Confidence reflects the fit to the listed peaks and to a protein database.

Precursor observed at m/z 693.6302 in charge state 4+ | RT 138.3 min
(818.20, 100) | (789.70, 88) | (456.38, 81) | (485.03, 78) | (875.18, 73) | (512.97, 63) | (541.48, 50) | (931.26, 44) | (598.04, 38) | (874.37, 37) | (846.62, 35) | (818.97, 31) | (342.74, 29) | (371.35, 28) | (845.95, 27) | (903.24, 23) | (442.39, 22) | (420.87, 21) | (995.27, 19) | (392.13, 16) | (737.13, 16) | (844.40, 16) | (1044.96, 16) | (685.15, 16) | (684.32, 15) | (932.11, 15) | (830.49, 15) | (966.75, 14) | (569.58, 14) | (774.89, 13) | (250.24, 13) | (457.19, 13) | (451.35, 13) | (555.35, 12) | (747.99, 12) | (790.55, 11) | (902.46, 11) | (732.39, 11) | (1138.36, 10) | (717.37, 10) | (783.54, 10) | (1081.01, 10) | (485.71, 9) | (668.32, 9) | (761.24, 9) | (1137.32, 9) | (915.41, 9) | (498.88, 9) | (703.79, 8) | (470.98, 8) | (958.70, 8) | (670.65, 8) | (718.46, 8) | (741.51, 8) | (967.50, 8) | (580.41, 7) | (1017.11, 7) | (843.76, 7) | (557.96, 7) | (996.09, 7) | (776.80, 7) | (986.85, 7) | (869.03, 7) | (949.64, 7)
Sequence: [TMTpro]-HIEVQILGD[Carbamidomethyl]QYGNILHLYER
ID confidence: leaning, 65%
Runners-up: [TMTpro]-H[Carbamidomethyl]IEVQILGDQYGNILHLYER - doubtful, 10%; [TMTpro]-HIE[Carbamidomethyl]VQILGDQYGNILHLYER - doubtful, 5%
Protein: Pyruvate carboxylase, mitochondrial (PC, P11498); Species: Homo sapiens; Neutral mass: 2770.492 Da
Matched peaks under the best match:
b3²⁺ 342.74
b1 442.39
b5²⁺ 456.38
b6²⁺ 512.97
b2 555.35
y9²⁺ 557.96
b7²⁺ 569.58
y4 580.41
b8²⁺ 598.04
b3 684.32
y11²⁺ 703.79
y5 717.37
b10²⁺ 747.99
b4 783.54
y12²⁺ 789.70
y13²⁺ 818.20
y6 830.49
y14²⁺ 874.37
b13²⁺ 915.41
y15²⁺ 931.26
y16²⁺ 995.27
y17²⁺ 1044.96

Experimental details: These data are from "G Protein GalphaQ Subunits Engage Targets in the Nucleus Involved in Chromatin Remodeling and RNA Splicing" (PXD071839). The sample under study is from Homo sapiens. Biotin labeling (500 µM, 1 h), streptavidin pulldown, on-bead trypsin digestion, TMT10plex labeling, high-pH reversed-phase fractionation into 8 fractions; nano-LC C18 on Orbitrap Fusion with multinotch SPS-MS3; Proteome Discoverer 2.4. The sample: strain: HEK293A; material: cells; extract: streptavidin pulldown of biotinylated proteins; multiplexed conditions: Galphaq(Q209L)-TurboID, Galphaq(wild type)-TurboID, TurboID-CaaX control. Digestion was done with trypsin. Fragmentation: CID; instrument: Orbitrap Fusion. Fragment m/z values are accurate only to about 0.5.